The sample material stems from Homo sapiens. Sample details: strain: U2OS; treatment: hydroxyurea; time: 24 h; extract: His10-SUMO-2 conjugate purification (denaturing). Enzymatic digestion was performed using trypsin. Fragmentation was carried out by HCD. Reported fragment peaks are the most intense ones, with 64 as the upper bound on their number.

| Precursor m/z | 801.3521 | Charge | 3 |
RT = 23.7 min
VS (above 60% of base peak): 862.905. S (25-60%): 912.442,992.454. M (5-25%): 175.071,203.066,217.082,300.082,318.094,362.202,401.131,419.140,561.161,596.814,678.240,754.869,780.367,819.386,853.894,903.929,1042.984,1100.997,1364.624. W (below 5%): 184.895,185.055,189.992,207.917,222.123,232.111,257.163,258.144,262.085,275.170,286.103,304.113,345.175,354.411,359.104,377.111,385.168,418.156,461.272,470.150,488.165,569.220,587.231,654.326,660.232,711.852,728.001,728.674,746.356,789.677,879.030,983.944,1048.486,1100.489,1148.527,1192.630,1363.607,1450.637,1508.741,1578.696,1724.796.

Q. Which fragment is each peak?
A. y16^2 at 862.905; y17^2 at 912.442; y18^2 at 992.454; y14^2 at 754.869; y15^2 at 819.386; y19^2 at 1042.984; b4 at 419.140; y3 at 362.202; b3-H2O at 300.082; b4-H2O at 401.131; y11^2 at 596.814; b6 at 678.240; b3 at 318.094; internal DT at 217.082; b5-H2O at 561.161; b2 at 203.066; y16-H2O^2 at 853.894; y20^2+i at 1100.997; y17-NH3^2 at 903.929; a2 at 175.071; b2-H2O at 185.055; internal TC[+57.0215] at 262.085; y18-NH3^2 at 983.944; y4 at 461.272; y20^2 at 1100.489; b6-H2O at 660.232; y14-NH3^2 at 746.356; y14 at 1508.741; y11 at 1192.630; y16 at 1724.796; y2-NH3 at 258.144; y2 at 275.170; internal DTC[+57.0215] at 377.111; internal SESN at 418.156; y12^2 at 654.326; internal SDT-H2O at 286.103; internal SDT at 304.113; y3-NH3 at 345.175; internal DTC[+57.0215]-H2O at 359.104; y2-H2O at 257.163

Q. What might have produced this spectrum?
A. DSDTC[+57.0215]VSESNDNSRTTATVSQK [firm]

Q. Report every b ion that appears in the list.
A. b2, b3, b4 and b6.